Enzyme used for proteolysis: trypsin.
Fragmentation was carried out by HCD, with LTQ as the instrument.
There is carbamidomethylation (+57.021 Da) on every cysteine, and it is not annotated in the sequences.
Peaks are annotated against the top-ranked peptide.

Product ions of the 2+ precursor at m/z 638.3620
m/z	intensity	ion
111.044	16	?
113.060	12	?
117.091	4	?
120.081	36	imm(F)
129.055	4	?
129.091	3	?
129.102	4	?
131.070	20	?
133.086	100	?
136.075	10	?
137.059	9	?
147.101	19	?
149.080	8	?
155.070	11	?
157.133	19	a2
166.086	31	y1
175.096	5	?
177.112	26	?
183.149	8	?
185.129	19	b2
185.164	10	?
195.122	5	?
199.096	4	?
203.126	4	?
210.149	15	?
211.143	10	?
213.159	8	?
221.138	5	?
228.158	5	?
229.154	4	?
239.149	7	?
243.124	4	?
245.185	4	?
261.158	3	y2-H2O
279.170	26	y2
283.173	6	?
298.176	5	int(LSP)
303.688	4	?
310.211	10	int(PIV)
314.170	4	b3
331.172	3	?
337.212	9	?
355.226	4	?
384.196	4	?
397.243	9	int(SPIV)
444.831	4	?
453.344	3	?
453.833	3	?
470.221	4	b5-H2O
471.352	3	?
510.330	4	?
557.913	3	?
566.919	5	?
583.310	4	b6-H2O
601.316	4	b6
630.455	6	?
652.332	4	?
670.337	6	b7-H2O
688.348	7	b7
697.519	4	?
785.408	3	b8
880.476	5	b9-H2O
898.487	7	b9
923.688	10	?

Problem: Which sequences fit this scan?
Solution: ALESSLSPIVIF (0.99)

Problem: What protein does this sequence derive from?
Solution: RuvB-like protein 1 (RIN1, Q9FMR9), residues 321 to 332; the same sequence is also encoded elsewhere (other genes: 1).

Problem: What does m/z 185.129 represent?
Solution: The peak at m/z 185.129 is b2: the first 2 residues (AL), charge 1+.